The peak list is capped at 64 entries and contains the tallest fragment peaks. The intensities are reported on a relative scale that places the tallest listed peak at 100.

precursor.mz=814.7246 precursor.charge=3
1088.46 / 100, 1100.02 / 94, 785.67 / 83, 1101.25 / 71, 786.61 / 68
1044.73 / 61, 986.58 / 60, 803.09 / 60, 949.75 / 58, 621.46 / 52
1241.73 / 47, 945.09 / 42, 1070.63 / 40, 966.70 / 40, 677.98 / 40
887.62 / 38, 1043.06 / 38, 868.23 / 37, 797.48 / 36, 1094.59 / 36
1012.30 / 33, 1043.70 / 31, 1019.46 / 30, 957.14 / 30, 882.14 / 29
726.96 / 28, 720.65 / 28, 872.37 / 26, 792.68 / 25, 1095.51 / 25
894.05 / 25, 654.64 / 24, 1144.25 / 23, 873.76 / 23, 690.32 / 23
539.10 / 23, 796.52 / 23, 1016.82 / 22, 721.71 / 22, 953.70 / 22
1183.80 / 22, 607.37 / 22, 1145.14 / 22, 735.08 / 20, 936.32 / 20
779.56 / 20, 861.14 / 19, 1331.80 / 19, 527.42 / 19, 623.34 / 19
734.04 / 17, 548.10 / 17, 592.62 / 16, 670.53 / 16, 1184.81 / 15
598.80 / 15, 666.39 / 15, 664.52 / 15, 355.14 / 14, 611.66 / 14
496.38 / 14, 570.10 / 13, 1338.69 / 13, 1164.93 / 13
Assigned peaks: 355.14 is y3 +ISK[Label:13C(6)15N(2)], 670.53 is y5 +EW, 785.67 is y6 +D, 872.37 is y7 +S, 1088.46 is y9 +DT, 527.42 is b5, 690.32 is b6 +Y, 966.70 is b8 +FE, 1094.59 is b9 +Q, 1241.73 is b10 +F, 621.46 is b10²⁺, 677.98 is b11²⁺ +L, 1044.73 is b17²⁺, 592.62 is y10-H2O²⁺, 1095.51 is b9 isotope
Best match: IIDNAYFEQFLDTSDEWISK[Label:13C(6)15N(2)]
Confidence: 0.99
Close rivals: nothing close
Modifications: a heavy SILAC label on K20; Molecular formula: C106[13C]6H160N22[15N]2O37; Calculated mass: 2441.1518 Da; Cleavages seen: 10 of 19; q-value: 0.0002; Measured neutral mass: 2441.152 Da; Residues whose order the peaks leave open: I1-A5, F7-E8, D12-T13, E16-W17, I18-K20

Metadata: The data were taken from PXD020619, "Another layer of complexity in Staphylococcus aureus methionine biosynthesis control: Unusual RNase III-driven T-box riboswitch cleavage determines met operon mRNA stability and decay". The sample material stems from Staphylococcus aureus subsp. aureus str. Newman. The sample: strain: Newman; material: cells; medium: chemically defined medium without methionine; treatment: methionine addition after methionine deprivation; dose: 10 mM methionine. The digest was prepared with trypsin. Fragment m/z values are accurate only to about 0.5.